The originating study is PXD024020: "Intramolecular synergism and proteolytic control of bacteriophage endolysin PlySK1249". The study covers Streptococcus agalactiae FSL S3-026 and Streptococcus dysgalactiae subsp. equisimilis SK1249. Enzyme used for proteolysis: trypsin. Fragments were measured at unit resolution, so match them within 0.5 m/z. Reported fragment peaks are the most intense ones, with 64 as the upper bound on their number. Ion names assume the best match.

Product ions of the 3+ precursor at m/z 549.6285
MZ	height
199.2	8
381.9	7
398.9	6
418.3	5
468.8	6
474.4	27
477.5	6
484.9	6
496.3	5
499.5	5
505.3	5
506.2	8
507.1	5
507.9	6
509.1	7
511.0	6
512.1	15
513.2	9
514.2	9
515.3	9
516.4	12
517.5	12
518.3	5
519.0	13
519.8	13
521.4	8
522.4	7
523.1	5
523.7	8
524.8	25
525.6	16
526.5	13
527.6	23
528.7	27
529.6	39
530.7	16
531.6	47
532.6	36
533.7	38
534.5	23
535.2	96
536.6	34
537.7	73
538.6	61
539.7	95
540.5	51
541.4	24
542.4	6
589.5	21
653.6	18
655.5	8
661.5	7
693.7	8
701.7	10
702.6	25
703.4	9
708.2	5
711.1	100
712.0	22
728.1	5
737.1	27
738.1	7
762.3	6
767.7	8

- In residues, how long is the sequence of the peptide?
  A total of 14 residues.

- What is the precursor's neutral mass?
  In daltons, 1645.864, from (m/z − 1.00728) × 3.

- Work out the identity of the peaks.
  199.2  a2
418.3  y3
474.4  y12^3
512.1  y13^3
589.5  y10^2
653.6  y11^2
661.5  y5
711.1  y12^2
737.1  b13^2
762.3  y6
767.7  y13^2

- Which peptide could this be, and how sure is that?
  LIDKTNLSTNEKDR
ID confidence: 99%

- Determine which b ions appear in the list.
  b13.

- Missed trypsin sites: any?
  2 skipped, after K4 and K12.

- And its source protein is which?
  Chromosome assembly-related protein (NCTC9828_00411, A0AB74H2C4, Streptococcus agalactiae), residues 123 to 136; number of other genes with the same peptide: 3.